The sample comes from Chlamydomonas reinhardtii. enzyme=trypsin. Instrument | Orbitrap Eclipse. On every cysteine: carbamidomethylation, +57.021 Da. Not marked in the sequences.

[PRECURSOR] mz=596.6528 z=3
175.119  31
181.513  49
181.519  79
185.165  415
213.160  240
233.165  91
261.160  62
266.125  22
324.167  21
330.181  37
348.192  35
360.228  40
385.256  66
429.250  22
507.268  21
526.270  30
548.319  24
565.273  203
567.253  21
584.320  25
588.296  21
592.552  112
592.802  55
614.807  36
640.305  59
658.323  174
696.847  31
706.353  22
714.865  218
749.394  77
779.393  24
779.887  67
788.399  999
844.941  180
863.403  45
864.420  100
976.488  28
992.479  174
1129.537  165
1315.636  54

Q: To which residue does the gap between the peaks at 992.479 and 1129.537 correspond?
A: That is a gap of 137.058, so it matches histidine (H) (residue mass 137.059).

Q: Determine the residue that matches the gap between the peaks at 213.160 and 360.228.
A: The difference is 147.068, which corresponds to phenylalanine (F), residue mass 147.068.

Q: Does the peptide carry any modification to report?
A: None to report.

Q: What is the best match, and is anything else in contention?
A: VLFISVHQDSNYPLR, almost certain

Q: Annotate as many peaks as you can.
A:
175.119  y1
185.165  a2
213.160  b2
233.165  int(LF-CO)
261.160  int(LF)
266.125  int(HQ)
324.167  int(SVH)
330.181  int(FIS-H2O)
348.192  int(FIS)
360.228  b3
385.256  y3
548.319  y4
565.273  y9^2+
614.807  y10^2+
658.323  y11^2+
706.353  y12-NH3^2+
714.865  y12^2+
749.394  y6
779.393  y13-H2O^2+
779.887  y13-NH3^2+
788.399  y13^2+
844.941  y14^2+
864.420  y7
992.479  y8
1129.537  y9
1315.636  y11

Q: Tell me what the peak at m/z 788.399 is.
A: The annotation at m/z 788.399 is y13^2+, which stands for the last 13 residues (FISVHQDSNYPLR), charge 2+.

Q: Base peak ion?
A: The peak at m/z 788.399 belongs to y13^2+, i.e. the last 13 residues (FISVHQDSNYPLR), charge 2+.

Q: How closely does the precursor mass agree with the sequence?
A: The expected m/z is 596.6528, making the error 0.0 ppm.

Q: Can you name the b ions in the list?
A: b2 and b3.